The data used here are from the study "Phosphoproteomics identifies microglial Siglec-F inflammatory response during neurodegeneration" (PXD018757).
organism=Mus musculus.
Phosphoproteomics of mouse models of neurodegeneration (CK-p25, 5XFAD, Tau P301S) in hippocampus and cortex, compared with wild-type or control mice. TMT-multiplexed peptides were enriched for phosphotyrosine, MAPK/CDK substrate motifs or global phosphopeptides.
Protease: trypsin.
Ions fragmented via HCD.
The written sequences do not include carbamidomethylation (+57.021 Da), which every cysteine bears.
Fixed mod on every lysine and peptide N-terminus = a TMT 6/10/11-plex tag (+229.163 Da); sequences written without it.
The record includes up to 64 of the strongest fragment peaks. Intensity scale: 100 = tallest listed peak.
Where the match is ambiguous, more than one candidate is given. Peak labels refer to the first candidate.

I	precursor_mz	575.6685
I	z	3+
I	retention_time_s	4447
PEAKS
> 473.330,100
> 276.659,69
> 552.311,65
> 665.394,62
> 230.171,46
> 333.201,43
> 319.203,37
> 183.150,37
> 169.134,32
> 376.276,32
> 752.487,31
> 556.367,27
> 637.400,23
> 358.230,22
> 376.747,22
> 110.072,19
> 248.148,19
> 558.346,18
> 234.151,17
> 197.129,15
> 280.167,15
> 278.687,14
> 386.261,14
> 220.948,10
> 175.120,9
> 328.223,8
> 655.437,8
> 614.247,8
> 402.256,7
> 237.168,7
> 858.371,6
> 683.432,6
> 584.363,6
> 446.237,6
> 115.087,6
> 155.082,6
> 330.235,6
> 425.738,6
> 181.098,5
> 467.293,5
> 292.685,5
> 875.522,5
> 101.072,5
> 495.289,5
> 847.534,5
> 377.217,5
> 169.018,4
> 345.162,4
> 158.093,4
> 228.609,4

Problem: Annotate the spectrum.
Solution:
473.330: y2
276.659: b3²⁺
552.311: b3
665.394: b4
230.171: intact tag
333.201: b4²⁺
169.134: PV-CO internal
376.276: y1
752.487: y5-H3PO4
556.367: y3-H3PO4
637.400: a4
358.230: b1
376.747: y5-H3PO4²⁺
110.072: imm. H
248.148: b2²⁺
197.129: PV internal
278.687: y3-H3PO4²⁺
328.223: y4-H3PO4²⁺
655.437: y4-H3PO4
237.168: y2²⁺
330.235: a1
425.738: y5²⁺
467.293: a2
101.072: imm. Q
495.289: b2

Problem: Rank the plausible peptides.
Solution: QHGIPIPVT[Phospho]PK - 99%

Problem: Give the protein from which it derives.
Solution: Argininosuccinate synthase (Ass1, P16460), residues 166 to 176.

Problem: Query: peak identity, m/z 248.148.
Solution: The peak at m/z 248.148 is assigned to b2²⁺, which represents the first 2 residues (QH), charge 2+.